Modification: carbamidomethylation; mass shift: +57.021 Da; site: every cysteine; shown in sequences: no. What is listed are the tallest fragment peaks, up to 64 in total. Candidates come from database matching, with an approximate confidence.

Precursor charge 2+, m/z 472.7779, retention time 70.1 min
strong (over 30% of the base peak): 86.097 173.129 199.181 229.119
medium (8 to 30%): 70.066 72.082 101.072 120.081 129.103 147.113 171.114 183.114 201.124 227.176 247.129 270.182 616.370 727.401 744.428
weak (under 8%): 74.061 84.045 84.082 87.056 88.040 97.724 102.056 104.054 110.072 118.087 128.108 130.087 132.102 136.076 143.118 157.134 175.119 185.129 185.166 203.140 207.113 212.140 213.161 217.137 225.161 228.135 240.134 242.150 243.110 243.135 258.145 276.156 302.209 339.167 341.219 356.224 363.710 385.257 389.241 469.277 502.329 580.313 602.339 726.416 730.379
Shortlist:
1. SIQNLLEK	high, 99%
Modifications: none | Theoretical neutral mass: 943.5338 Da | Mass error: +7.8 ppm | Bonds covered: 6 of 7 | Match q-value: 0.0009 | From protein: Uncharacterized protein (NEMVEDRAFT_v1g114899, A7SE54) | Location: 238-245 | Organism: Nematostella vectensis | Residues the ladder does not order: S1-I2
Annotation: 84.045 [imm. E-H2O], 84.082 [imm. K-NH3], 86.097 [imm. L/I], 87.056 [imm. N], 101.072 [imm. Q], 102.056 [imm. E], 129.103 [y1-H2O], 130.087 [y1-NH3], 147.113 [y1], 173.129 [a2], 183.114 [b2-H2O], 199.181 [internal-LL-CO], 201.124 [b2], 227.176 [internal-LL], 228.135 [internal-NL], 242.150 [internal-IQ], 243.110 [internal-QN], 243.135 [internal-LE], 258.145 [y2-H2O], 276.156 [y2], 341.219 [internal-NLL], 363.710 [y6-H2O++], 389.241 [y3], 469.277 [internal-IQNL], 502.329 [y4], 616.370 [y5], 726.416 [y6-H2O], 727.401 [y6-NH3], 744.428 [y6]

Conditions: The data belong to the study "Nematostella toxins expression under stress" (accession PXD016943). The sample was prepared from Nematostella vectensis. Recorded for this sample: material: whole polyps (3 females pooled); strain: North Carolina population; treatment: control (20 °C, normal conditions). The proteins had been digested by trypsin. MS2 spectra: HCD, acquired on Q Exactive.